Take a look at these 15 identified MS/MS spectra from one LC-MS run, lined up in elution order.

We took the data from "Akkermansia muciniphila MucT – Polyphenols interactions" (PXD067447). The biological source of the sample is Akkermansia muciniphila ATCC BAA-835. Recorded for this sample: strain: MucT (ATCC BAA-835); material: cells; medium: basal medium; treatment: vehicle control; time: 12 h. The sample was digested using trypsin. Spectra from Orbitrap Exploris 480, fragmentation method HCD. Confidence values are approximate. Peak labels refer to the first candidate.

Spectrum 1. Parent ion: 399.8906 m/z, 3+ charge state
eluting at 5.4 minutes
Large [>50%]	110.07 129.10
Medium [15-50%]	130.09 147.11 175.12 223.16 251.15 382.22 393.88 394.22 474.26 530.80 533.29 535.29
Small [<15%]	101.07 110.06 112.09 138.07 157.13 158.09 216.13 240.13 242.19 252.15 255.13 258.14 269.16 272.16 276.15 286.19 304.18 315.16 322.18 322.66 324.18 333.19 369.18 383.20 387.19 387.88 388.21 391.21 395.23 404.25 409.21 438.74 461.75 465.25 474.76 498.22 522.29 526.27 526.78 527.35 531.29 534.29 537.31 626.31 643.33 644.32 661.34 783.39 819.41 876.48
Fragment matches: 147.11 is y1; 276.15 is y2; 404.25 is y3; 533.29 is y4; 661.34 is y5; 395.23 is y6^2+; 876.48 is y7; 438.74 is y7^2+; 474.26 is y8^2+; 530.80 is y9^2+; 251.15 is b2; 409.21 is b4; 537.31 is b5; 269.16 is b5^2+; 333.19 is b6^2+; 461.75 is b8^2+; 526.27 is b9^2+; 129.10 is y1-H2O; 130.09 is y1-NH3; 258.14 is y2-H2O; 643.33 is y5-H2O; 644.32 is y5-NH3; 322.18 is y5-H2O^2+; 322.66 is y5-NH3^2+; 465.25 is y8-H2O^2+; 522.29 is y9-NH3^2+; 304.18 is b3-H2O; 391.21 is b4-H2O; 324.18 is b6-H2O^2+; 223.16 is a2; 393.88 is precursor-H2O^3+; 394.22 is precursor-NH3^3+; 216.13 is int. SK; 369.18 is int. EKE-H2O; 387.19 is int. EKE; 101.07 is Q immonium; 110.07 is H immonium; 526.78 is b9^2+ iso1
Top candidate: HLASKQEKEK
How sure: 0.99
Explained intensity: 75%
Species: Akkermansia muciniphila

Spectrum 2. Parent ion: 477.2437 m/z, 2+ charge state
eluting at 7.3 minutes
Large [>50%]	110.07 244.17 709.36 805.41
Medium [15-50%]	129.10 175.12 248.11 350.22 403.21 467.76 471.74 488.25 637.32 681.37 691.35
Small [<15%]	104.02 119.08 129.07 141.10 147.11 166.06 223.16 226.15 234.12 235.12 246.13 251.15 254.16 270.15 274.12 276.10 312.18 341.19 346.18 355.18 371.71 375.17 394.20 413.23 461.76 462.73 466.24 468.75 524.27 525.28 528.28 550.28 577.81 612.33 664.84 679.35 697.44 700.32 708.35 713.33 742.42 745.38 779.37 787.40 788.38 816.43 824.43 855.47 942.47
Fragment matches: 175.12 is y1; 816.43 is y7; 251.15 is b2; 350.22 is b3; 779.37 is b7; 223.16 is a2; 110.07 is H immonium
Top candidate: HIVQDGER
How sure: 0.90
Explained intensity: 15%
Species: Akkermansia muciniphila

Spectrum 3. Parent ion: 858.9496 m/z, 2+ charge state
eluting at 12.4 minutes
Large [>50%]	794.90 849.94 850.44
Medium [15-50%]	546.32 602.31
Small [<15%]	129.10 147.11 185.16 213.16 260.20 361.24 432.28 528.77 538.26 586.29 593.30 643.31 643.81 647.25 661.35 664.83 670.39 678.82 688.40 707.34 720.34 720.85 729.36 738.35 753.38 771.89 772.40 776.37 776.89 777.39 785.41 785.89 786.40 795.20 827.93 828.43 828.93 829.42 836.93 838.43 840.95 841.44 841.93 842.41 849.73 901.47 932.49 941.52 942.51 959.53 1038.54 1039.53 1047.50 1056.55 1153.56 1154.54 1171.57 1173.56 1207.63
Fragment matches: 147.11 is y1; 260.20 is y2; 361.24 is y3; 432.28 is y4; 546.32 is y5; 661.35 is y6; 776.37 is y7; 932.49 is y8; 1047.50 is y9; 602.31 is y10^2+; 213.16 is b2; 670.39 is b6; 785.41 is b7; 941.52 is b8; 1056.55 is b9; 528.77 is b9^2+; 1171.57 is b10; 586.29 is b10^2+; 643.31 is b11^2+; 678.82 is b12^2+; 729.36 is b13^2+; 785.89 is b14^2+; 129.10 is y1-H2O; 593.30 is y10-H2O^2+; 1038.54 is b9-H2O; 1153.56 is b10-H2O; 1154.54 is b10-NH3; 720.34 is b13-H2O^2+; 720.85 is b13-NH3^2+; 776.89 is b14-H2O^2+; 185.16 is a2; 849.94 is precursor-H2O^2+; 850.44 is precursor-NH3^2+; 777.39 is b14-H2O^2+ iso1; 786.40 is b14^2+ iso1
Top candidate: VLSVDRDRDDNATLK
How sure: 0.99
Explained intensity: 70%
Species: Akkermansia muciniphila

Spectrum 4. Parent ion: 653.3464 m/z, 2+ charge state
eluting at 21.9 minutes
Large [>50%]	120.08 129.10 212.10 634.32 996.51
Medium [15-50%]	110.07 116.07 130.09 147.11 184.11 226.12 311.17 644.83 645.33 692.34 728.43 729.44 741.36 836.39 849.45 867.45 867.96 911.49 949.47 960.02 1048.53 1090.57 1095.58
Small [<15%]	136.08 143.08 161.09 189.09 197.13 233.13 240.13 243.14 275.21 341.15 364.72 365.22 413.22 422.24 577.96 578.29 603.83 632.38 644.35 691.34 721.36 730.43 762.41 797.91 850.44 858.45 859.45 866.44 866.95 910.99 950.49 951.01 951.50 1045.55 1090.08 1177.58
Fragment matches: 721.36 is y7; 836.39 is y8; 949.47 is y9; 1048.53 is y10; 1177.58 is y11; 240.13 is b2-H2O; 644.83 is precursor-NH3^2+; 120.08 is F immonium; 645.33 is precursor-NH3^2+ iso1
Top candidate: KEVLDADFAAAR
How sure: 0.90
Explained intensity: 14%
Species: Akkermansia muciniphila

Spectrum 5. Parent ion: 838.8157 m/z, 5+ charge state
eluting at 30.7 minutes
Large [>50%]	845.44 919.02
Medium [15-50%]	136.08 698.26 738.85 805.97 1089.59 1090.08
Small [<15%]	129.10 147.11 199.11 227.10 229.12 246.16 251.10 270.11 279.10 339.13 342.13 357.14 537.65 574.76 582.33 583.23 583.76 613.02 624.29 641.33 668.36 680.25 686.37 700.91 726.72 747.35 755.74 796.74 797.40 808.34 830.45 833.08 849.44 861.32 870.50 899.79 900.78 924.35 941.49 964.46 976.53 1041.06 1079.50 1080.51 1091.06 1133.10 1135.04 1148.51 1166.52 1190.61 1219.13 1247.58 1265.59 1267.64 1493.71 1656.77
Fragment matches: 147.11 is y1; 700.91 is y11^2+; 805.97 is y13^2+; 537.65 is y13^3+; 870.50 is y14^2+; 919.02 is y15^2+; 613.02 is y15^3+; 976.53 is y16^2+; 1041.06 is y17^2+; 1089.59 is y18^2+; 726.72 is y18^3+; 1133.10 is y19^2+; 755.74 is y19^3+; 1190.61 is y20^2+; 1219.13 is y21^2+; 1267.64 is y22^2+; 845.44 is y22^3+; 899.79 is y23^3+; 686.37 is b6; 849.44 is b7; 964.46 is b8; 1079.50 is b9; 1166.52 is b10; 583.76 is b10^2+; 1265.59 is b11; 1493.71 is b13; 747.35 is b13^2+; 1656.77 is b14; 129.10 is y1-H2O; 668.36 is b6-H2O; 1148.51 is b10-H2O; 574.76 is b10-H2O^2+; 1247.58 is b11-H2O; 624.29 is b11-H2O^2+; 738.85 is b13-NH3^2+; 199.11 is int. PE-CO; 227.10 is int. PE; 229.12 is int. LD; 251.10 is int. SY; 270.11 is int. PGD; 279.10 is int. YD; 342.13 is int. PED; 357.14 is int. PGDS; 136.08 is Y immonium
Top candidate: KLDETVYDDSVLDYPGDSPEDPEPLLIHRESYNLKK
How sure: 0.99
Explained intensity: 82%
Species: Akkermansia muciniphila

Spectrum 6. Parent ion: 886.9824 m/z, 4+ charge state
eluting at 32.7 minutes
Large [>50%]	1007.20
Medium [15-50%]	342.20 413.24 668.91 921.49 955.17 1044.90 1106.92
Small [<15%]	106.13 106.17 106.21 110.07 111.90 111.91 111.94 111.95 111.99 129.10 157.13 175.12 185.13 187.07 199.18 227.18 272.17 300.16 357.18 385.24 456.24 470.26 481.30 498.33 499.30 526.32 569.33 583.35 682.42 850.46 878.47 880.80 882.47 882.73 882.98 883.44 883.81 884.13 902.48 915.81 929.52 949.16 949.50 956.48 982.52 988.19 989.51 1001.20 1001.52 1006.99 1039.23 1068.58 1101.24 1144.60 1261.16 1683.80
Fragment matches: 175.12 is y1; 272.17 is y2; 499.30 is y4; 668.91 is y11^2+; 921.49 is y24^3+; 955.17 is y25^3+; 988.19 is y26^3+; 1007.20 is y27^3+; 1044.90 is y28^3+; 1068.58 is y29^3+; 1106.92 is y30^3+; 1144.60 is y31^3+; 227.18 is b2; 342.20 is b3; 413.24 is b4; 526.32 is b5; 583.35 is b6; 682.42 is b7; 902.48 is b25^3+; 199.18 is a2; 385.24 is a4; 498.33 is a5; 882.47 is precursor-H2O^4+; 882.73 is precursor-NH3^4+; 157.13 is int. AI-CO; 185.13 is int. AI; 187.07 is int. DA; 300.16 is int. LDA; 357.18 is int. EIN; 470.26 is int. IEIN; 110.07 is H immonium; 882.98 is precursor-NH3^4+ iso1
Top candidate: ILDAIGVTGGTNVQFAHNREDNRIIVIEINPR
How sure: 0.90
Explained intensity: 83%

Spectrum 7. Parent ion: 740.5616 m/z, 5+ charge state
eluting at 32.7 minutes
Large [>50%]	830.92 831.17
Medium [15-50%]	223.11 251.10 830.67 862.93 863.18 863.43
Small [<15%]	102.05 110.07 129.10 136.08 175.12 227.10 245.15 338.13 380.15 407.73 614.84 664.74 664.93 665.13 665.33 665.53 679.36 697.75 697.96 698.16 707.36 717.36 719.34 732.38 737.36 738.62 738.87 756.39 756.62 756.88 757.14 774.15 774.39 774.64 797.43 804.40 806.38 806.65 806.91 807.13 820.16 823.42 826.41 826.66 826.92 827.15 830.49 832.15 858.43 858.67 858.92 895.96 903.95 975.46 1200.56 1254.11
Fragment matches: 175.12 is y1; 245.15 is y4^2+; 407.73 is y7^2+; 614.84 is y11^2+; 679.36 is y12^2+; 707.36 is y19^3+; 664.74 is y30^5+; 251.10 is b2; 380.15 is b3; 797.43 is y7-NH3; 223.11 is a2; 102.05 is E immonium; 136.08 is Y immonium; 664.93 is y30^5+ iso1; 665.13 is y30^5+ iso2; 665.33 is y30^5+ iso3
Top candidate: SYEPEAASLRWSSDGREGYSIETLAEPLDRGTR
How sure: 0.90
Explained intensity: 23%
Species: Akkermansia muciniphila

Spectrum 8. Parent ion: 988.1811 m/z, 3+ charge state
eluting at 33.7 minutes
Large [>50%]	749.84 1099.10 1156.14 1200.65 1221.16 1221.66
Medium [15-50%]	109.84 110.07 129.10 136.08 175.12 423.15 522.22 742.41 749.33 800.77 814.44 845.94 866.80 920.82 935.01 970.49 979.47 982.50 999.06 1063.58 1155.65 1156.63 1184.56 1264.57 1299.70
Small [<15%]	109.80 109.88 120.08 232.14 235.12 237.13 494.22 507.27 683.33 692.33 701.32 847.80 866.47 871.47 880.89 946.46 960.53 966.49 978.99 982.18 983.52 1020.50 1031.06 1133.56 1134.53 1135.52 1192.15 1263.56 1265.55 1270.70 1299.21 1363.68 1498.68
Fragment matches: 175.12 is y1; 507.27 is y4; 935.01 is y15^2+; 999.06 is y16^2+; 1063.58 is y17^2+; 1099.10 is y18^2+; 1155.65 is y19^2+; 1221.16 is y20^2+; 1270.70 is y21^2+; 1299.21 is y22^2+; 866.47 is y22^3+; 920.82 is y23^3+; 423.15 is b4; 522.22 is b5; 494.22 is a5; 982.18 is precursor-H2O^3+; 982.50 is precursor-NH3^3+; 120.08 is F immonium; 136.08 is Y immonium; 866.80 is y22^3+ iso1; 1156.14 is y19^2+ iso1; 1221.66 is y20^2+ iso1; 1299.70 is y22^2+ iso1
Top candidate: SDYGVMLAEKQKLRFQYGVLEGQFR
How sure: 0.90
Explained intensity: 47%
Species: Akkermansia muciniphila

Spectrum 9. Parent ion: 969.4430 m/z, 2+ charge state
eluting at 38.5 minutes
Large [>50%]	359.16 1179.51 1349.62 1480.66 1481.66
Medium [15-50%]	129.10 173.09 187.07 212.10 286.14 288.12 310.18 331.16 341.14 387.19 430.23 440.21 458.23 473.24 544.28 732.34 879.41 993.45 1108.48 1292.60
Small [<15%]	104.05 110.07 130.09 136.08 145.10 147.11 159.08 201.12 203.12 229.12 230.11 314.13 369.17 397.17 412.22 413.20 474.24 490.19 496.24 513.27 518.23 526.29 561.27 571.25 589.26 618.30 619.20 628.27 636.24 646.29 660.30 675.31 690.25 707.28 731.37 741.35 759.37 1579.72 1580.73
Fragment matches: 147.11 is y1; 310.18 is y2; 473.24 is y3; 544.28 is y4; 675.31 is y5; 732.34 is y6; 879.41 is y7; 993.45 is y8; 1108.48 is y9; 1179.51 is y10; 1292.60 is y11; 1349.62 is y12; 1480.66 is y13; 1579.72 is y14; 173.09 is b2; 230.11 is b3; 359.16 is b4; 458.23 is b5; 589.26 is b6; 646.29 is b7; 759.37 is b8; 129.10 is y1-H2O; 130.09 is y1-NH3; 212.10 is b3-H2O; 341.14 is b4-H2O; 440.21 is b5-H2O; 571.25 is b6-H2O; 628.27 is b7-H2O; 741.35 is b8-H2O; 145.10 is a2; 331.16 is a4; 430.23 is a5; 561.27 is a6; 731.37 is a8; 159.08 is int. TG; 187.07 is int. GE; 201.12 is int. EV-CO; 229.12 is int. EV; 286.14 is int. GEV; 387.19 is int. TGEV; 104.05 is M immonium; 136.08 is Y immonium; 1481.66 is y13 iso1; 1580.73 is y14 iso1
Top candidate: ATGEVMGIADNFGMAYYK
How sure: 0.99
Explained intensity: 87%

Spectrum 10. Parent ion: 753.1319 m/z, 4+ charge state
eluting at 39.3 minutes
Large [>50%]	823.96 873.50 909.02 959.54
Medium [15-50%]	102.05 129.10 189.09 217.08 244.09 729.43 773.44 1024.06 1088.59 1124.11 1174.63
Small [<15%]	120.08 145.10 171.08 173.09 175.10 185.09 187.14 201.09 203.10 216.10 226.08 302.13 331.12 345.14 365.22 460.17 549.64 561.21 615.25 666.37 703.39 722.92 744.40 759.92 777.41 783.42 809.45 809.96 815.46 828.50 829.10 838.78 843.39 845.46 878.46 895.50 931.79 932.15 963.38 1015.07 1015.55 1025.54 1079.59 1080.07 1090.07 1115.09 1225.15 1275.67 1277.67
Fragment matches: 729.43 is y6; 365.22 is y6^2+; 828.50 is y7; 666.37 is y11^2+; 722.92 is y12^2+; 773.44 is y13^2+; 823.96 is y14^2+; 549.64 is y14^3+; 873.50 is y15^2+; 909.02 is y16^2+; 959.54 is y17^2+; 1024.06 is y18^2+; 1088.59 is y19^2+; 1124.11 is y20^2+; 1174.63 is y21^2+; 783.42 is y21^3+; 1225.15 is y22^2+; 1275.67 is y23^2+; 217.08 is b2; 331.12 is b3; 460.17 is b4; 561.21 is b5; 129.10 is y1-H2O; 1015.55 is y18-NH3^2+; 1079.59 is y19-H2O^2+; 1080.07 is y19-NH3^2+; 1115.09 is y20-H2O^2+; 189.09 is a2; 145.10 is int. TA-CO; 173.09 is int. TA; 185.09 is int. PS; 201.09 is int. AE; 203.10 is int. TT; 216.10 is int. EN-CO; 226.08 is int. EN-H2O; 244.09 is int. EN; 302.13 is int. TAE; 345.14 is int. NET; 102.05 is E immonium; 120.08 is F immonium
Top candidate: SENETTTAEETAVTTLARFEVPSRLEK
How sure: 0.99
Explained intensity: 85%
Species: Akkermansia muciniphila

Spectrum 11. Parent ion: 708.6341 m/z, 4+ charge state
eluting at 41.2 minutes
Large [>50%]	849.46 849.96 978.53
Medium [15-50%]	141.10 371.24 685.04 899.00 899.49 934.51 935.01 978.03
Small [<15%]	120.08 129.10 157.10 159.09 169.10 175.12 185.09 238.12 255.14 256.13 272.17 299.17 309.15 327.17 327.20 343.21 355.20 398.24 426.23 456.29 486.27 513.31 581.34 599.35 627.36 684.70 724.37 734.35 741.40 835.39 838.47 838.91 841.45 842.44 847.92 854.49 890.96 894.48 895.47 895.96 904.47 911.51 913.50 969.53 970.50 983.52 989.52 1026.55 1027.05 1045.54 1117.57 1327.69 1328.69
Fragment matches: 175.12 is y1; 272.17 is y2; 343.21 is y3; 456.29 is y4; 513.31 is y5; 627.36 is y6; 741.40 is y7; 854.49 is y8; 911.51 is y9; 734.35 is b6; 835.39 is b7; 1045.54 is b9; 847.92 is b15^2+; 904.47 is b16^2+; 989.52 is b18^2+; 255.14 is y2-NH3; 724.37 is y7-NH3; 894.48 is y9-NH3; 838.91 is b15-H2O^2+; 895.47 is b16-H2O^2+; 895.96 is b16-NH3^2+; 120.08 is F immonium
Top candidate: ADYDRITPLKDATFSILGLNNGIAPR
How sure: 0.99
Explained intensity: 18%
Species: Akkermansia muciniphila
Another precursor seems to contribute: APSAVPLRVDFAGGWLDVPR (3+), giving 169.10 is b2; 256.13 is b3; 327.17 is b4; 371.24 is y3; 426.23 is b5; 486.27 is y4; 599.35 is y5; 970.50 is y9; 1117.57 is y10

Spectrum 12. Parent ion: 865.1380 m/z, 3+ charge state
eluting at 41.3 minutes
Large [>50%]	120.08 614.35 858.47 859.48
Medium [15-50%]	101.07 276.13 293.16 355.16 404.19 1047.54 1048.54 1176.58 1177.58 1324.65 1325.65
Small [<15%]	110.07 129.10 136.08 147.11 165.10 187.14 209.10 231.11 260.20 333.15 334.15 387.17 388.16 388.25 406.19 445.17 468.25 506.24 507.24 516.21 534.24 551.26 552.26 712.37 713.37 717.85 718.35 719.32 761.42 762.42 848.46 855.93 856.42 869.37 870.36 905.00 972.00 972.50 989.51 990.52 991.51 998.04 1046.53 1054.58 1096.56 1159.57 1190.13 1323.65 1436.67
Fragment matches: 147.11 is y1; 260.20 is y2; 848.46 is y16^2+; 905.00 is y17^2+; 998.04 is y18^2+; 1054.58 is y19^2+; 1190.13 is y22^2+; 1096.56 is b20^2+; 129.10 is y1-H2O; 989.51 is y18-NH3^2+; 468.25 is b5-H2O; 1325.65 is b12-NH3; 187.14 is a2; 859.48 is precursor-NH3^3+; 110.07 is H immonium
Top candidate: TLDGVLWLNDSKATNLHALEAALK
How sure: 0.90
Explained intensity: 28%
Species: Akkermansia muciniphila

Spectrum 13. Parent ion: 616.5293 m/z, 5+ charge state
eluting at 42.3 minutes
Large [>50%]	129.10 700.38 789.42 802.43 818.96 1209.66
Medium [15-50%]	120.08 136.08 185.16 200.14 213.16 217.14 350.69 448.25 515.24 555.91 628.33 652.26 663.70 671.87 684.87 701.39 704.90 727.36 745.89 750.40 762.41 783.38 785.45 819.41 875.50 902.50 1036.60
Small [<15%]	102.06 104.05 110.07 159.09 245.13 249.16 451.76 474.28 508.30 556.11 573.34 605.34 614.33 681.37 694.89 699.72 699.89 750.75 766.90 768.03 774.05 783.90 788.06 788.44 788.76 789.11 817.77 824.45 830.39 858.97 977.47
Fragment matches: 474.28 is y4; 573.34 is y5; 789.42 is y7; 902.50 is y8; 451.76 is y8^2+; 508.30 is y9^2+; 671.87 is y12^2+; 448.25 is y12^3+; 663.70 is y17^3+; 701.39 is y18^3+; 788.76 is y20^3+; 817.77 is y21^3+; 200.14 is b2; 515.24 is b5; 628.33 is b6; 830.39 is b8; 819.41 is b14^2+; 129.10 is y1-H2O; 745.89 is b13-H2O^2+; 102.06 is E immonium; 120.08 is F immonium; 136.08 is Y immonium
Top candidate: AKDAELSDFIYRVEVPTELISEVRNGK
How sure: 0.99
Explained intensity: 34%
Species: Akkermansia muciniphila

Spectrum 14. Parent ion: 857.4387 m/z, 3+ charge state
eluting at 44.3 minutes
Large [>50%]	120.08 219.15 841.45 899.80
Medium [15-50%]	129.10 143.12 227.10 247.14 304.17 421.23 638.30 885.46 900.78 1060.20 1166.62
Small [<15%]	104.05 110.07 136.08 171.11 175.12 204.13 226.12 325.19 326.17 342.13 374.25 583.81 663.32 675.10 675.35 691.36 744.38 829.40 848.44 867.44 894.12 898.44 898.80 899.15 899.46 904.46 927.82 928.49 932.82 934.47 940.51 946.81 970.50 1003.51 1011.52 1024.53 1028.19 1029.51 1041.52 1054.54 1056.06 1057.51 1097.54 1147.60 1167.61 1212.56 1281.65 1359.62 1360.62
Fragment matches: 175.12 is y1; 841.45 is y8; 421.23 is y8^2+; 1166.62 is y11; 583.81 is y11^2+; 1281.65 is y12; 829.40 is b8; 1029.51 is b10; 325.19 is int. VPQ; 326.17 is int. IDP; 342.13 is int. DPE; 104.05 is M immonium; 120.08 is F immonium
Top candidate: MADNGIQVSLFIDPEVPQVEAAAR
How sure: 0.90
Explained intensity: 31%
Species: Akkermansia muciniphila
Another precursor seems to contribute: FVGLGDDYLVVRFNKQNVFDYGWESASLGK (4+), giving 204.13 is y2; 247.14 is b2; 304.17 is b3; 691.36 is y7; 934.47 is y9; 1212.56 is y11; 1359.62 is y12

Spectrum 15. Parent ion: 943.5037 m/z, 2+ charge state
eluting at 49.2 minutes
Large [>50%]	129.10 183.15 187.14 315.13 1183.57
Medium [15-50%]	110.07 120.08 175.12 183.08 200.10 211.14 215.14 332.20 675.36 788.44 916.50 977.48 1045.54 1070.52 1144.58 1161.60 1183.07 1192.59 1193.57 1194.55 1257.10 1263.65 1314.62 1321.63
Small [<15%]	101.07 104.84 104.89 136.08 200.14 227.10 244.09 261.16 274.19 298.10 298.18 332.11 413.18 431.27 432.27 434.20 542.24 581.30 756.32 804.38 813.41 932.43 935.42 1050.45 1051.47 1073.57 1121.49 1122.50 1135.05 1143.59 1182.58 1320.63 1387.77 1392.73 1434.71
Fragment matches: 175.12 is y1; 432.27 is y3; 1161.60 is y10; 581.30 is y10^2+; 813.41 is y14^2+; 261.16 is b2; 332.20 is b3; 431.27 is b4; 1143.59 is y10-H2O; 1144.58 is y10-NH3; 120.08 is F immonium
Top candidate: FLAVFFPAAVFEDTRR
How sure: 0.90
Explained intensity: 12%
Species: Akkermansia muciniphila
Another precursor seems to contribute: AQDFPEWYQQVIKAADMAENSEVR (3+), giving 200.10 is b2; 274.19 is y2; 315.13 is b3; 804.38 is y7; 1050.45 is y9; 1121.49 is y10